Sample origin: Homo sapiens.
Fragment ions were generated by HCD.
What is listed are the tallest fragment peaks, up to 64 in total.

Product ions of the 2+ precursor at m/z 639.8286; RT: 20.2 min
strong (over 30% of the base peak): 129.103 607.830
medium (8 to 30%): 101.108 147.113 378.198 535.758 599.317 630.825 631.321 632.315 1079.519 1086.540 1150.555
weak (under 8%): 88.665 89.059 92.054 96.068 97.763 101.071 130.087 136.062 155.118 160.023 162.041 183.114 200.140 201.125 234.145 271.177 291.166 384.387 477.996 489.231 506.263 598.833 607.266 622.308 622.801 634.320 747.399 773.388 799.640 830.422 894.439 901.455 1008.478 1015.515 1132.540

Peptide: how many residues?
The peptide has 12 residues.

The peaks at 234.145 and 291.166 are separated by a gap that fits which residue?
Subtraction gives 57.021, which matches the residue mass of glycine (G) (57.021).

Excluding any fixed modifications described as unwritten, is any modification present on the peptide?
Yes. The peptide carries the following: oxidation on M5.

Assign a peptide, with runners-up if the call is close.
KAANM(+15.99)LQQSGSK
Conf.: near certain
Other possibilities: -

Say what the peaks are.
147.113 y1, 234.145 y2, 291.166 y3, 378.198 y4, 506.263 y5, 634.320 y6, 747.399 y7, 894.439 y8, 1008.478 y9, 1079.519 y10, 1150.555 y11, 200.140 b2, 271.177 b3, 773.388 b7, 901.455 b8, 1132.540 b11, 129.103 y1-H2O, 130.087 y1-NH3, 489.231 y5-NH3, 1015.515 y10-CH4SO, 183.114 b2-NH3, 101.108 a1, 607.830 p-CH4SO 2+, 630.825 p-H2O 2+, 631.321 p-NH3 2+, 101.071 imm. Q